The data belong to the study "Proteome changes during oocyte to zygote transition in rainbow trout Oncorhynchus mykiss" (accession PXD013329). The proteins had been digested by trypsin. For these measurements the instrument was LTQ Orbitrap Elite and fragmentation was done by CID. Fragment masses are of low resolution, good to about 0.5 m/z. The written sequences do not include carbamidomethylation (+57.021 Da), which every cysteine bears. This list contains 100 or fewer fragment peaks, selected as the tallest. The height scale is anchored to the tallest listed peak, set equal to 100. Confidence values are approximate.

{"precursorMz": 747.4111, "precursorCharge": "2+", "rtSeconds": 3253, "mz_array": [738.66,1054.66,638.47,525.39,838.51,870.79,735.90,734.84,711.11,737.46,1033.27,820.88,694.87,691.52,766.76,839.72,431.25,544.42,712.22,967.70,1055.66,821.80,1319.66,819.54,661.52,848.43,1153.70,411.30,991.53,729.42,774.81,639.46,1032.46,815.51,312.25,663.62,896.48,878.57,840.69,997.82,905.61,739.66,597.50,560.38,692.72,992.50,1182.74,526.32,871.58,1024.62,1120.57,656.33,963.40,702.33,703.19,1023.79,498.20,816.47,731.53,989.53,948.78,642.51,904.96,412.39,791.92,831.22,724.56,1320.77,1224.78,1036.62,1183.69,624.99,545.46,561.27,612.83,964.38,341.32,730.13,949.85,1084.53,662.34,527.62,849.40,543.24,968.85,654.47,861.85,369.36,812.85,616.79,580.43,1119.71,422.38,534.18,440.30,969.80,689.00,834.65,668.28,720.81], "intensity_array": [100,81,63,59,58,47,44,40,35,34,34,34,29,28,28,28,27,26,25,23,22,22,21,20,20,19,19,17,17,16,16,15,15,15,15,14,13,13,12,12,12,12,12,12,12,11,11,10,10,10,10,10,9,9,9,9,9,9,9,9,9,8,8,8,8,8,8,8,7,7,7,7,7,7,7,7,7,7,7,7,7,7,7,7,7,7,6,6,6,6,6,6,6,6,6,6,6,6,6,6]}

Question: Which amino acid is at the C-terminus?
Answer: Arginine (R).

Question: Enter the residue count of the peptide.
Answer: Number of residues: 14.

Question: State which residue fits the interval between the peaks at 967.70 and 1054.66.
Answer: Gap: 86.96 | Match: serine (S) | Residue mass: 87.03

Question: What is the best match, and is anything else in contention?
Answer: APTAVSETVLNVHR
Reliability: 0.99
Not ruled out: none

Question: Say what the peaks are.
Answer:
312.25: y2
341.32: b4
411.30: y3
422.38: b5-H2O
440.30: b5
525.39: y4
526.32: y4 13C
638.47: y5
639.46: y5 13C
656.33: b7
663.62: y12^2
737.46: y6
738.66: precursor-H2O^2
838.51: y7
967.70: y8
968.85: y8 13C
1036.62: y9-H2O
1054.66: y9
1055.66: y9 13C
1153.70: y10
1182.74: b12
1183.69: b12 13C
1224.78: y11
1319.66: b13
1320.77: b13 13C

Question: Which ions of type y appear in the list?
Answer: y2, y3, y4, y5, y6, y7, y8, y9, y10, y11 and y12.

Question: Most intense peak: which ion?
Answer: mz=738.66; ion=precursor-H2O^2; description=the whole peptide after loss of water

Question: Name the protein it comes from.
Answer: Vitellogenin (vtg1, Q92093), residues 121 to 134 (shared; other genes: 34).

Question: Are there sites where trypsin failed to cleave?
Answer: No missed cleavages.